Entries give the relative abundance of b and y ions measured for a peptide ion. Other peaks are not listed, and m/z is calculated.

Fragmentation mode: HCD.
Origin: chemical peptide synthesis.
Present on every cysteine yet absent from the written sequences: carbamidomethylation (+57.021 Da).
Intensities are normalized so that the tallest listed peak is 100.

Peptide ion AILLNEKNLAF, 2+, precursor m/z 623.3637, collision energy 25
166.09 100 y1+
185.13 86 b2+
237.12 64 y2+
298.21 98 b3+
350.21 2 y3+
411.30 18 b4+
418.22 1 y7++
448.76 34 b8++
464.25 1 y4+
474.76 3 y8++
505.31 37 b9++
525.34 5 b5+
531.30 22 y9++
540.82 16 b10++
587.85 2 y10++
592.35 15 y5+
654.38 9 b6+
721.39 14 y6+
782.48 8 b7+
835.43 65 y7+
896.52 70 b8+
948.51 48 y8+
1009.60 50 b9+
1061.60 37 y9+
1080.64 35 b10+

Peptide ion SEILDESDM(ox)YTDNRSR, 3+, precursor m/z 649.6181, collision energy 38
175.12 20 y1+
217.08 100 b2+
262.15 7 y2+
266.65 18 y4++
330.17 19 b3+
374.69 3 y6++
456.22 2 y7++
529.74 11 y8++
532.30 18 y4+
630.77 5 y10++
695.29 8 y11++
752.80 12 y12++
809.34 11 y13++
865.89 3 y14++

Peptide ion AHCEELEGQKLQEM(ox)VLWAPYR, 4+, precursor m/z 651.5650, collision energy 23
175.12 2 y1+
209.10 4 b2+
218.12 3 y3++
253.64 3 y4++
314.11 1 b5++
346.68 10 y5++
370.66 3 b6++
403.22 7 y6++
435.18 3 b7++
435.24 25 y3+
452.76 1 y7++
463.69 2 b8++
506.27 32 y4+
518.24 6 b13+++
527.72 1 b9++
567.25 37 b14+++
591.76 1 b10++
600.27 5 b15+++
627.22 7 b5+
637.97 3 b16+++
648.31 4 b11++
692.35 100 y5+
700.00 11 b17+++
712.34 7 b12++
723.67 2 b18+++
740.30 6 b6+
776.86 15 b13++
805.44 17 y6+
850.37 41 b14++
867.95 8 y14++
899.91 61 b15++
904.50 5 y7+
932.47 2 y15++
956.45 23 b16++
1049.49 2 b17++
1054.43 4 b9+
1085.01 2 b18++

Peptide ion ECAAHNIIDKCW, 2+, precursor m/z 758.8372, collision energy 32
205.10 10 y1+
290.08 19 b2+
361.12 19 b3+
365.13 100 y2+
398.67 2 b7++
432.15 7 b4+
493.22 23 y3+
543.26 11 y8++
569.21 26 b5+
576.78 5 b10++
578.78 3 y9++
608.25 26 y4+
614.30 5 y10++
656.79 36 b11++
683.26 45 b6+
694.32 6 y11++
721.33 12 y5+
796.34 50 b7+
834.42 5 y6+
909.42 42 b8+
948.46 13 y7+
1024.45 44 b9+
1085.52 17 y8+
1152.55 22 b10+
1156.56 8 y9+
1227.59 6 y10+
1312.58 2 b11+

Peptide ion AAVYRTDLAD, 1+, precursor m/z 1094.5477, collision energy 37
143.08 17 b2+
205.08 2 y2+
242.15 60 b3+
405.21 8 b4+
561.31 23 b5+
662.36 4 b6+
690.34 4 y6+
777.39 100 b7+
853.41 4 y7+
890.47 10 b8+
961.51 13 b9+

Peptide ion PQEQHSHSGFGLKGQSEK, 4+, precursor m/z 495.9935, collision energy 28
147.11 35 y1+
226.12 46 b2+
310.64 23 b5++
338.68 27 y6++
354.16 38 b6++
355.16 17 b3+
363.19 13 y3+
425.55 24 y12+++
454.57 47 y13+++
483.22 30 b4+
542.94 16 y15+++
548.27 88 y5+
569.30 48 y11++
585.95 96 y16+++
596.76 80 b11++
612.29 24 b17+++
620.28 21 b5+
628.64 100 y17+++
637.83 42 y12++
653.30 52 b12++
676.36 20 y6+
681.34 42 y13++

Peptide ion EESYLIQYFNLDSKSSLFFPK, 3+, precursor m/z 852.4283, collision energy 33
147.11 10 y1+
244.17 100 y2+
259.09 27 b2+
346.12 15 b3+
391.23 22 y3+
509.19 6 b4+
538.30 8 y4+
622.27 9 b5+
691.87 10 y12++
738.42 9 y6+
765.40 19 y13++
825.45 18 y7+
846.94 36 y14++
910.96 27 y15++
953.55 6 y8+
967.51 44 y16++
1024.05 12 y17++
1040.58 13 y9+
1149.10 5 y19++
1155.60 24 y10+
1268.69 6 y11+
1382.73 15 y12+
1529.80 16 y13+
1692.86 10 y14+

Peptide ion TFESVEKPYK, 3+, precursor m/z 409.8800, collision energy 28
147.11 87 y1+
249.12 65 b2+
310.18 9 y2+
407.23 58 y3+
425.74 40 y7++
490.26 89 y8++
535.32 26 y4+
563.79 100 y9++
664.37 39 y5+
763.43 19 y6+
850.47 51 y7+
979.51 10 y8+

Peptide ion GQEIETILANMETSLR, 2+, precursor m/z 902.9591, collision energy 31
175.12 7 y1+
186.09 29 b2+
288.20 1 y2+
315.13 46 b3+
375.24 6 y3+
428.21 11 b4+
476.28 11 y4+
557.26 4 b5+
605.33 8 y5+
658.30 7 b6+
736.37 13 y6+
771.39 8 b7+
850.41 34 y7+
921.45 72 y8+
1034.53 100 y9+
1147.61 28 y10+
1248.66 41 y11+
1377.70 36 y12+
1490.79 7 y13+
1619.83 1 y14+

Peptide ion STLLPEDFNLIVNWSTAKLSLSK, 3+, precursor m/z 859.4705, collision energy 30
147.11 6 y1+
189.09 15 b2+
234.14 7 y2+
302.17 68 b3+
347.23 4 y3+
415.26 18 b4+
434.26 12 y4+
547.34 6 y5+
617.84 4 y11++
675.44 5 y6+
723.92 5 y13++
746.48 4 y7+
847.52 5 y8+
911.02 4 y16++
934.56 17 y9+
968.53 6 y17++
1033.05 6 y18++
1081.58 100 y19++
1120.64 10 y10+
1138.12 12 y20++
1234.68 20 y11+
1333.75 28 y12+
1446.83 13 y13+

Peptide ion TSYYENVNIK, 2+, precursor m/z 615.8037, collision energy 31
147.11 13 y1+
189.09 48 b2+
260.20 9 y2+
352.15 11 b3+
374.24 34 y3+
440.23 7 y7++
473.31 14 y4+
515.21 2 b4+
521.76 7 y8++
565.28 1 y9++
587.35 36 y5+
644.26 1 b5+
716.39 77 y6+
758.30 1 b6+
857.37 1 b7+
879.46 100 y7+
1042.52 48 y8+
1084.49 1 b9+
1129.55 7 y9+